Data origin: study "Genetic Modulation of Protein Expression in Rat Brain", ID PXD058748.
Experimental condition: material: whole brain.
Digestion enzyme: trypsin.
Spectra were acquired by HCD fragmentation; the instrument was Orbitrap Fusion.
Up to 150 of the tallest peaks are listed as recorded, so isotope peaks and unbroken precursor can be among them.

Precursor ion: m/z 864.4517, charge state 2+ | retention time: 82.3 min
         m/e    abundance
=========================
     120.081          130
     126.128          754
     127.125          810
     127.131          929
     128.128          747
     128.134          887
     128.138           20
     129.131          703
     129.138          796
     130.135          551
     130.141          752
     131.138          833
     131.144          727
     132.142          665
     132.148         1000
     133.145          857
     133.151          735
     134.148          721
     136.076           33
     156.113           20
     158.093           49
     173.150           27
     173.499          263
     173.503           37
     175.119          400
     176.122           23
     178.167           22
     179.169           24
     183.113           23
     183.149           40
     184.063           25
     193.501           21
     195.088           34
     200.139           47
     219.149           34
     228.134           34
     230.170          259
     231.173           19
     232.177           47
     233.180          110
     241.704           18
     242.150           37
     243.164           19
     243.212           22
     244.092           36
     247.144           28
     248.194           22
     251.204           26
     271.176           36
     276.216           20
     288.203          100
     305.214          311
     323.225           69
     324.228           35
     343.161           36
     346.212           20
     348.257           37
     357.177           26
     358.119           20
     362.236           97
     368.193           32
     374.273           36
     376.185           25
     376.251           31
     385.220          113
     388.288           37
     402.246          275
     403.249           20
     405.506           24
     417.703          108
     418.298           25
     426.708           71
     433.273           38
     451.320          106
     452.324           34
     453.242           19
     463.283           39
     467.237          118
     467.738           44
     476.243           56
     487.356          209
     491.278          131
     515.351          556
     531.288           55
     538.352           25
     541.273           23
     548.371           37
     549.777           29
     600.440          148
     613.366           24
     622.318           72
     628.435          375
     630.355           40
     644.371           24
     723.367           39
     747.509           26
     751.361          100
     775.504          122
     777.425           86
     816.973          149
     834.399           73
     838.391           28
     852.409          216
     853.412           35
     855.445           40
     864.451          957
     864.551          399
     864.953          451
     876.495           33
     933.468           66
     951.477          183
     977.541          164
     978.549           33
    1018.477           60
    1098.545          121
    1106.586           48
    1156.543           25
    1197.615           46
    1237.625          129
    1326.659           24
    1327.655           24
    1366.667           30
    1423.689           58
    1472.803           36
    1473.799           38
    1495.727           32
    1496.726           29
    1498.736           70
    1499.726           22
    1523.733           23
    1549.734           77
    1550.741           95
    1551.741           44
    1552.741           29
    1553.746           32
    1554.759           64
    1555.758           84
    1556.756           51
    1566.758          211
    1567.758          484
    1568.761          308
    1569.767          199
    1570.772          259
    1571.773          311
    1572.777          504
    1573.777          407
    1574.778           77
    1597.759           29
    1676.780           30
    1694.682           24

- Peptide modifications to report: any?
  Modified: yes (a TMTpro tag on the N-terminus).

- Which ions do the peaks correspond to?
  120.081 -> F immonium | 126.128 -> tag reporter | 127.125 -> tag reporter | 127.131 -> tag reporter | 128.128 -> tag reporter | 128.134 -> tag reporter | 128.138 -> tag reporter | 129.131 -> tag reporter | 129.138 -> tag reporter | 130.135 -> tag reporter | 130.141 -> tag reporter | 131.138 -> tag reporter | 131.144 -> tag reporter | 132.142 -> tag reporter | 132.148 -> tag reporter | 133.145 -> tag reporter | 133.151 -> tag reporter | 134.148 -> tag reporter | 158.093 -> y(1)-NH3 | 175.119 -> y(1) | 176.122 -> y(1) M+1 | 271.176 -> y(2)-NH3 | 288.203 -> y(2) | 305.214 -> cleaved tag | 343.161 -> int. VEN | 346.212 -> int. VFV | 357.177 -> int. ENL | 362.236 -> b(1) | 376.185 -> int. FVE | 385.220 -> y(3)-NH3 | 402.246 -> y(3) | 403.249 -> y(3) M+1 | 463.283 -> a(2) | 491.278 -> b(2) | 531.288 -> y(4) | 622.318 -> b(3) | 630.355 -> y(5) | 723.367 -> a(4) | 751.361 -> b(4) | 777.425 -> y(6) | 834.399 -> b(5)-H2O | 852.409 -> b(5) | 853.412 -> b(5) M+1 | 855.445 -> p-H2O++ | 864.451 -> p++ | 864.953 -> p++ M+1 | 876.495 -> y(7) | 933.468 -> b(6)-H2O | 951.477 -> b(6) | 977.541 -> y(8) | 978.549 -> y(8) M+1 | 1098.545 -> b(7) | 1106.586 -> y(9) | 1197.615 -> b(8) | 1237.625 -> y(10) | 1326.659 -> b(9) | 1327.655 -> b(9) M+1 | 1366.667 -> y(11)

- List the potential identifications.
  (tmtpro)-GEMETVFVENLR
Probability: 99%

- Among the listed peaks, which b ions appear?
  b1, b2, b3, b4, b5, b6, b7, b8 and b9.